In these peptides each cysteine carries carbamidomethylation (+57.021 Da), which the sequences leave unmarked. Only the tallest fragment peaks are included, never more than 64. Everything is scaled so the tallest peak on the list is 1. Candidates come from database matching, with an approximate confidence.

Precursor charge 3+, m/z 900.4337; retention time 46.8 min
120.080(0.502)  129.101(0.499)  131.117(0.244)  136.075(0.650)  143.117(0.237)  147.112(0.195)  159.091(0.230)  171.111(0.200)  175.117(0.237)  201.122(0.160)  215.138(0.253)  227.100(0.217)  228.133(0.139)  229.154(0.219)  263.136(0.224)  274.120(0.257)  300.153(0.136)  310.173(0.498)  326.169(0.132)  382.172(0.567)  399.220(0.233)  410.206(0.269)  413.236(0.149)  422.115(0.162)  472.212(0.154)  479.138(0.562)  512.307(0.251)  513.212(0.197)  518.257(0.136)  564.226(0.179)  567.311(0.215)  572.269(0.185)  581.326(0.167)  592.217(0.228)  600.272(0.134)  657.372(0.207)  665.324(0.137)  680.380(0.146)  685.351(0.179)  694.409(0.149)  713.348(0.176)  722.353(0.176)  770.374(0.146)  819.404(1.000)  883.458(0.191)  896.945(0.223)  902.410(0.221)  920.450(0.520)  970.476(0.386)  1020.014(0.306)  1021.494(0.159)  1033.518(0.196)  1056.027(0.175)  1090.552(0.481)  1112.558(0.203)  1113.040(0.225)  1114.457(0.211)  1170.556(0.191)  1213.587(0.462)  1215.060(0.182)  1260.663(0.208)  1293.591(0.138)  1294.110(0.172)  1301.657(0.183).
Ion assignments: [(819.404, "y8"), (920.450, "y9"), (120.080, "imm F"), (1090.552, "y11"), (1213.587, "y24^2+"), (970.476, "y19^2+"), (1020.014, "y20^2+"), (410.206, "y8^2+"), (274.120, "b2"), (175.117, "y1"), (896.945, "y18^2+"), (1260.663, "y13"), (1112.558, "y22^2+"), (722.353, "y7"), (228.133, "int GLG"), (1293.591, "y25^2+"), (665.324, "y6"), (518.257, "y5")]
What it could be:
1) ICSDNAVFGQPEVGLGITPGFGGTQR, carrying a sodium ion in place of a proton (+21.982 Da) at an undetermined site | 90%

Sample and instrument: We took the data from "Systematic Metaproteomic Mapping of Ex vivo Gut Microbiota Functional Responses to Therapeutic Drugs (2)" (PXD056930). The sample: organism: human gut metagenome; material: feces (ex vivo cultured gut microbiota). Protease used: trypsin. Mass spectrometer Orbitrap Exploris 480, fragmentation HCD.